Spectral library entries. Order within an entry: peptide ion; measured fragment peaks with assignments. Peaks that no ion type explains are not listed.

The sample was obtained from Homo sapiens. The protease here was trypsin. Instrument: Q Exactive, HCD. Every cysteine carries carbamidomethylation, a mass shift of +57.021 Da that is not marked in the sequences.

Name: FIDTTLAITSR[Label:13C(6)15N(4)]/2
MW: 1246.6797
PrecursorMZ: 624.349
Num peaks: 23
120.081 100 F immonium
185.127 12 y1
187.144 2 int(TL-CO)
189.086 2 int(TS)
215.139 2 int(TL)
217.080 4 int(DT)
229.118 2 int(ID)
233.164 85 a2
261.159 13 b2
272.160 2 y2
286.176 2 int(TLA)
300.118 6 int(DTT-H2O)
318.130 1 int(DTT)
373.205 8 y3
376.185 8 b3
486.290 9 y4
557.327 25 y5
670.410 15 y6
771.454 14 y7
854.483 2 y8-H2O
872.503 22 y8
969.521 7 y9-H2O
987.531 59 y9
ID confidence: high

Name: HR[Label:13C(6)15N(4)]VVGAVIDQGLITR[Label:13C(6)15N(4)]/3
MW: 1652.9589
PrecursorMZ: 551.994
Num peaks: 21
101.071 15 Q immonium
110.072 44 H immonium
185.127 33 y1
280.170 12 b5^2
286.175 13 y2
301.113 11 int(DQG)
315.688 40 b6^2
340.209 15 y6-H2O^2
365.222 39 b7^2
399.258 31 y3
512.347 11 y4
569.361 74 y5
602.372 29 a6
630.368 100 b6
680.399 15 y6-NH3
697.422 60 y6
701.442 79 a7
729.435 88 b7
812.443 70 y7
925.536 26 y8
957.533 12 b9
ID confidence: high